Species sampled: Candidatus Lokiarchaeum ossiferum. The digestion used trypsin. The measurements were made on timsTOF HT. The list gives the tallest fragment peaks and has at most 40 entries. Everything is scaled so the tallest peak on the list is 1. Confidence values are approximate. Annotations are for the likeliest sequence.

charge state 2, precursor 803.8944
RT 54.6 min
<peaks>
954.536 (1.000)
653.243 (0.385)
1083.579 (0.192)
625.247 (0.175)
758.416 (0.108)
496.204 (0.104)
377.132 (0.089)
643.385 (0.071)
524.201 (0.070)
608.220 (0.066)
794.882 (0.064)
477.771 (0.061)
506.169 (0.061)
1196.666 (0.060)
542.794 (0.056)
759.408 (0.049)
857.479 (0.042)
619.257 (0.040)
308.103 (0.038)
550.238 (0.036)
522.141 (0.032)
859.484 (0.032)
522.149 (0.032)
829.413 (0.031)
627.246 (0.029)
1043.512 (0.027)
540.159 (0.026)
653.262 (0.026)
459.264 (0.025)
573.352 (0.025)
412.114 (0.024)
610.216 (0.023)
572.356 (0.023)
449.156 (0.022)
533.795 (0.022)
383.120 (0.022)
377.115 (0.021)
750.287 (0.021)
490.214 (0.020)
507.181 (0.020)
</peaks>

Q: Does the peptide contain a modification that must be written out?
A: Nope.

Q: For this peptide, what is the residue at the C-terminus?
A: Arginine [R].

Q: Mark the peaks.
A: y4 (459.264) | y5 +L (572.356) | y6 +A (643.385) | y7 +D (758.416) | y8 +V (857.479) | y9 +P (954.536) | y9^2 (477.771) | y10 +E (1083.579) | y11 +L (1196.666) | b3 +FGC (308.103) | b5 +CL (524.201) | b6 +E (653.243) | b7 +P (750.287) | a5 (496.204) | a6 (625.247) | precursor-H2O^2 (794.882) | GCCL internal (377.132)

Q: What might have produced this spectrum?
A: FGCCLEPVDALNVAR
Certainty: very high
Lower-ranked matches: none

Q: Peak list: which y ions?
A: y4, y5, y6, y7, y8, y9, y10 and y11.